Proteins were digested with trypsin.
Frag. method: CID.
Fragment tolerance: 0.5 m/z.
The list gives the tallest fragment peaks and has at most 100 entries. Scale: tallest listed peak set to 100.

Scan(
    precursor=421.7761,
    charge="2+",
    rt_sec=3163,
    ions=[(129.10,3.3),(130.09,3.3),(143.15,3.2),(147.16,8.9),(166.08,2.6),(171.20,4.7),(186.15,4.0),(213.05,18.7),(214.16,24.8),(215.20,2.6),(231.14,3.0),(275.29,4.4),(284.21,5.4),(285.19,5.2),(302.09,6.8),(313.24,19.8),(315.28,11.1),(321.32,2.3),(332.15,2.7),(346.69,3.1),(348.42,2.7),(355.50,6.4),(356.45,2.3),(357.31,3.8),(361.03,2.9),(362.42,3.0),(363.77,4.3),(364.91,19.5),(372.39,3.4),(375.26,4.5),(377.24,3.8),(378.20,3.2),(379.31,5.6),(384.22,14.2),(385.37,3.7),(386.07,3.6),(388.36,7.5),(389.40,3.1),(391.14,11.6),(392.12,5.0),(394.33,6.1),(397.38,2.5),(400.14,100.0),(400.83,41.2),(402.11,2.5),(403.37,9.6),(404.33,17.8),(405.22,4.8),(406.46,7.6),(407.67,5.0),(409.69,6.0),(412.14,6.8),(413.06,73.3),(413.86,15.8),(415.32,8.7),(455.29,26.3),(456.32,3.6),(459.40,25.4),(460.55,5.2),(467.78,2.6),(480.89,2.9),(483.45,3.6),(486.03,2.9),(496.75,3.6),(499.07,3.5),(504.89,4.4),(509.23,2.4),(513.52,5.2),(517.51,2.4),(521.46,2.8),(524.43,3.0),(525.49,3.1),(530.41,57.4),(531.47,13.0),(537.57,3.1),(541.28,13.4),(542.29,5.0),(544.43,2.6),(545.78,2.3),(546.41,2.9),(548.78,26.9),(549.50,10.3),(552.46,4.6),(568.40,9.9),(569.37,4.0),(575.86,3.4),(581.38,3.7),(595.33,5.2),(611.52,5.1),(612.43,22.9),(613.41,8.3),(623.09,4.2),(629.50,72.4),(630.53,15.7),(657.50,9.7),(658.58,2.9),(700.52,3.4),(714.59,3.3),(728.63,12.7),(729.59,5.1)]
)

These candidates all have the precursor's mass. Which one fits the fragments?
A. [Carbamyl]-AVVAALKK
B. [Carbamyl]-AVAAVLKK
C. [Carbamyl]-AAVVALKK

Result: A, [Carbamyl]-AVVAALKK. The b and y ions that match come to 15 for A, 13 for B and 13 for C.

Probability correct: 0.85
Assignments: 413.06 p-H2O++, 629.50 y6, 530.41 y5, 455.29 b5, 459.40 y4, 214.16 b2, 612.43 y6-NH3, 313.24 b3, 364.91 y7++, 630.53 y6 isotope, 384.22 b4, 531.47 y5 isotope, 728.63 y7, 315.28 y6++, 568.40 b6, 147.16 y1, 613.41 y6-NH3 isotope, 388.36 y3, 460.55 y4 isotope, 729.59 y7 isotope, 275.29 y2, 569.37 b6 isotope, 186.15 a2, 385.37 b4 isotope, 456.32 b5 isotope